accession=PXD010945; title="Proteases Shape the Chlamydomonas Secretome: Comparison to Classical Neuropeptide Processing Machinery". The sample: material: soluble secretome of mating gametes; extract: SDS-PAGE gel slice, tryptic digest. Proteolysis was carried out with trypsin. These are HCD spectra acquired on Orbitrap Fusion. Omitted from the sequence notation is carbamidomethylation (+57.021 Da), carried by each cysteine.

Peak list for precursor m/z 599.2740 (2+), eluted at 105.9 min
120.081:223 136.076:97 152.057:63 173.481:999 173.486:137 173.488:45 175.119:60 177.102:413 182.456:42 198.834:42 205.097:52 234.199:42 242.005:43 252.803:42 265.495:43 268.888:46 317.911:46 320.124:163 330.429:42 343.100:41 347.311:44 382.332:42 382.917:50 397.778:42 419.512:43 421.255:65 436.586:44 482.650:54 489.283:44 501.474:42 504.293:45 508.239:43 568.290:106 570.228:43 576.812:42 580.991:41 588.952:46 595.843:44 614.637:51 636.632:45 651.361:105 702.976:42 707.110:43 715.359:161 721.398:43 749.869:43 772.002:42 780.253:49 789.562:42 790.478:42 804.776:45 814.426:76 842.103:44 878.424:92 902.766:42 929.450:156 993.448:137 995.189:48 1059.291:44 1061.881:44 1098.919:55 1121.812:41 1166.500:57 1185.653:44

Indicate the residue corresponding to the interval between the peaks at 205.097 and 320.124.
Observed difference: 115.027. Matching residue: aspartate (D). Residue mass: 115.027.

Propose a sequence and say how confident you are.
- GFDYFM(ox)FVR (confidence 99%)

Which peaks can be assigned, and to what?
120.081 = immonium F | 136.076 = immonium Y | 175.119 = y1 | 177.102 = a2 | 205.097 = b2 | 320.124 = b3 | 421.255 = y3 | 504.293 = y4-CH4SO | 568.290 = y4 | 651.361 = y5-CH4SO | 715.359 = y5 | 814.426 = y6-CH4SO | 878.424 = y6 | 929.450 = y7-CH4SO | 993.448 = y7

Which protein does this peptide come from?
Uncharacterized protein (CHLRE_06g306550v5, A0A2K3DRE4), residues 7 to 15.

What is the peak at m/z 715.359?
m/z 715.359 is assigned as y5, that is, the last 5 residues (FMFVR), charge 1+.